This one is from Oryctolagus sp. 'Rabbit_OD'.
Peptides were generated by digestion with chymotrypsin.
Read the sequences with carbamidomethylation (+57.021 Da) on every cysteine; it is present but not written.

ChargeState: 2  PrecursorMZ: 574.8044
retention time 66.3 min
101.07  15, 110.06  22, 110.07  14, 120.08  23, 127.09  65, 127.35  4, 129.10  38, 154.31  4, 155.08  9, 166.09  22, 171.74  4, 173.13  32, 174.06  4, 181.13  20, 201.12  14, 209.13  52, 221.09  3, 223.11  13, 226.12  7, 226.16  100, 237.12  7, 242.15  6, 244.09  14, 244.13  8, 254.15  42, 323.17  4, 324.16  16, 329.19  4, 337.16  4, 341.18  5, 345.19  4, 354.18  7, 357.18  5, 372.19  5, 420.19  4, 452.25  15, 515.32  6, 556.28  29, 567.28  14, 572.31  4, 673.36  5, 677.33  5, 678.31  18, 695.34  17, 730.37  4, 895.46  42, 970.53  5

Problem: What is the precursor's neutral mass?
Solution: 1147.594 Da [(m/z − 1.00728) × 2].

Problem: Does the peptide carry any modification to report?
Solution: Modified: yes (an acetaldehyde adduct on the N-terminus).

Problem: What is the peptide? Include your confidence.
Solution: (+26.02)-QVSLQDKTGF (90%)

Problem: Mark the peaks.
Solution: 101.07 (imm Q), 120.08 (imm F), 127.09 (a1), 155.08 (b1), 166.09 (y1), 173.13 (int SL-28), 201.12 (int SL), 223.11 (y2), 226.16 (a2), 237.12 (b2-17), 242.15 (int LQ), 244.09 (int QD), 244.13 (int DK), 254.15 (b2), 323.17 (b3-18), 324.16 (y3), 329.19 (int SLQ), 341.18 (b3), 357.18 (int LQD), 372.19 (int QDK), 452.25 (y4), 567.28 (y5), 677.33 (y6-18), 678.31 (y6-17), 695.34 (y6), 895.46 (y8)

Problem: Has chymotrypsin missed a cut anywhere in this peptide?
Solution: Yes, 1; the enzyme did not cut after L4.

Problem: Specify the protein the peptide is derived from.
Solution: Chymotrypsinogen A (P00766, Bos taurus), residues 30 to 39; it is shared, with other genes numbering 2.

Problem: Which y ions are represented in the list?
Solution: y1, y2, y3, y4, y5, y6 and y8.